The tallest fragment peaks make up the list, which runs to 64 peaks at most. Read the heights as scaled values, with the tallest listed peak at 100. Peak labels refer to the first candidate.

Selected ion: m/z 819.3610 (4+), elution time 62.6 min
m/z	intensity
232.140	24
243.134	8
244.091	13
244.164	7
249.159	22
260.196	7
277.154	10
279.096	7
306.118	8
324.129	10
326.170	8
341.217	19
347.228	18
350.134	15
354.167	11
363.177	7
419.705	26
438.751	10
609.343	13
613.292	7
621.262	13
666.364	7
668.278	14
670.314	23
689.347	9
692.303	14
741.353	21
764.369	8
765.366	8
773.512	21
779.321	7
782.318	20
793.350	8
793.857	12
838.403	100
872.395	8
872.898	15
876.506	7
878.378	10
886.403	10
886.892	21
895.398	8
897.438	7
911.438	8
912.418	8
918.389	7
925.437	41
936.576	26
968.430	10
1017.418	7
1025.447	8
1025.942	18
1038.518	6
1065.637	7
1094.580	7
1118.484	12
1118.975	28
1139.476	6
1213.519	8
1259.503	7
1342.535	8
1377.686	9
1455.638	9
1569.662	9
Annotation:
613.29,y5
670.31,y6
741.35,y7
838.40,y8
419.71,y8(2+)
925.44,y9
1038.52,y10
324.13,b3
668.28,b6
782.32,b7
895.40,b8
1139.48,b10
793.86,b14(2+)
886.89,b15(2+)
968.43,b16(2+)
1025.94,b17(2+)
1118.98,b19(2+)
306.12,b3-H2O
878.38,b8-NH3
1569.66,b14-NH3
1017.42,b17-NH3(2+)
1455.64,b26-H2O(2+)
243.13,int. LE
279.10,int. YD
350.13,int. YDA
363.18,int. PAGH
621.26,int. PAGHEE
Likeliest peptide: HGESAWNLEN(+0.98)RFSGWYDADLSPAGHEEAK (95%)
Modifications: deamidation on N10
Calculated monoisotopic mass: 3273.4388 Da
Error: -7.3 ppm
Intensity explained: 53%
Bonds covered: 15 of 28
Protein match: Phosphoglycerate mutase 1 (PGAM1, P18669)
Residues: 11-39

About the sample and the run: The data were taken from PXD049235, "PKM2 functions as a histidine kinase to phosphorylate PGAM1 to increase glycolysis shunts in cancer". In terms of species, the sample is from Homo sapiens. The sample: strain: A549; material: cells; extract: PGAM1 immunoprecipitate, in-gel digest. Digestion enzyme: trypsin. Fragmentation was carried out by HCD, with Q Exactive HF as the instrument.